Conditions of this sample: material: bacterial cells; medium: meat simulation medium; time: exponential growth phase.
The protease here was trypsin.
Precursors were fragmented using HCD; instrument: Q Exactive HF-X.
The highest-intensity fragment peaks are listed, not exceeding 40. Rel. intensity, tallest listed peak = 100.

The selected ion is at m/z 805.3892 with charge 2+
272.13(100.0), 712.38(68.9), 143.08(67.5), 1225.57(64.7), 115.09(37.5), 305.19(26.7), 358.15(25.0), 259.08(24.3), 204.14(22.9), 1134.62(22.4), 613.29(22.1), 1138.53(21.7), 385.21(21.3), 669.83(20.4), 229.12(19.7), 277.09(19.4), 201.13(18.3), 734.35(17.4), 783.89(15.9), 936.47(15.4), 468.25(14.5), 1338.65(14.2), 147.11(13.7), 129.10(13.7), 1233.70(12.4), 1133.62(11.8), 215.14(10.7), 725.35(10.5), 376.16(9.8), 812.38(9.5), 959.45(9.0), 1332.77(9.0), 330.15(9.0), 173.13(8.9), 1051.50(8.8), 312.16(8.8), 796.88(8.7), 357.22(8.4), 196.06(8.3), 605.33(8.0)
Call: [Carbamyl]-VEISSDSHPFYTGK
ID confidence: probable
Runners-up: none in contention
Modified residues: carbamylation on the N-terminus
Elemental formula: C71H104N18O25
Matched intensity: 73%
Bond coverage: 11 of 13
Observed mass: 1608.764 Da
Labelled peaks: {"a(1)": 115.09, "y(1)-H2O": 129.10, "b(1)": 143.08, "y(1)": 147.11, "internal IS-CO": 173.13, "internal IS": 201.13, "y(2)": 204.14, "b(2)": 272.13, "y(3)": 305.19, "a(3)": 357.22, "b(3)": 385.21, "y(4)": 468.25, "y(11)(2+)": 613.29, "y(12)(2+)": 669.83, "y(6)": 712.38, "y(13)-H2O(2+)": 725.35, "y(13)(2+)": 734.35, "prec-NH3(2+)": 796.88, "y(8)": 936.47, "y(9)": 1051.50, "y(10)": 1138.53, "y(11)": 1225.57, "y(12)": 1338.65}